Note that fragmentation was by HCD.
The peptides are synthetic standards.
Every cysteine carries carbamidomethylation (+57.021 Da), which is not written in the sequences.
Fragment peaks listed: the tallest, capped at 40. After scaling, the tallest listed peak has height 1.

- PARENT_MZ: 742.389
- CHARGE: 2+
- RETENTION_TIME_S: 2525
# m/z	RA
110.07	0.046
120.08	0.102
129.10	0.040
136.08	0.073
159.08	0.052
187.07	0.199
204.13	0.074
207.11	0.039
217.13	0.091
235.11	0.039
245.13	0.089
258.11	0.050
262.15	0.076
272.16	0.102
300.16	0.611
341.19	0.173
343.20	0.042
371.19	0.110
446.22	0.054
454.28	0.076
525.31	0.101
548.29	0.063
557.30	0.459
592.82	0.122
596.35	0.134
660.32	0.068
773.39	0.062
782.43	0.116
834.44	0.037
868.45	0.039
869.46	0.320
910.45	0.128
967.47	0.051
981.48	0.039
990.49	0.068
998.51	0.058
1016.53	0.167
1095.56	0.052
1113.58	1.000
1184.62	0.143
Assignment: GEIAPFSWAALHGK (confidence 99%)
Modifications: none
Elemental formula: C70H102N18O18
Calculated mass: 1482.7619 Da
Intensity explained: 87%
Backbone bonds with an ion: 11 of 13
Observed mass: 1482.763 Da
Residues the ladder does not order: G1-E2, G13-K14
Marked peaks: imm H 110.07; imm F 120.08; y1-18 129.10; a2 159.08; b2 187.07; y2 204.13; internal FS-28 207.11; internal PF-28 217.13; internal FS 235.11; internal PF 245.13; a3 272.16; b3 300.16; y3 341.19; a4 343.20; b4 371.19; y4 454.28; y5 525.31; y10-18^2+ 548.29; y10^2+ 557.30; y11^2+ 592.82; y6 596.35; b13-18^2+ 660.32; y7 782.43; y8 869.46; y9-18 998.51; y9 1016.53; y10-18 1095.56; y10 1113.58; y11 1184.62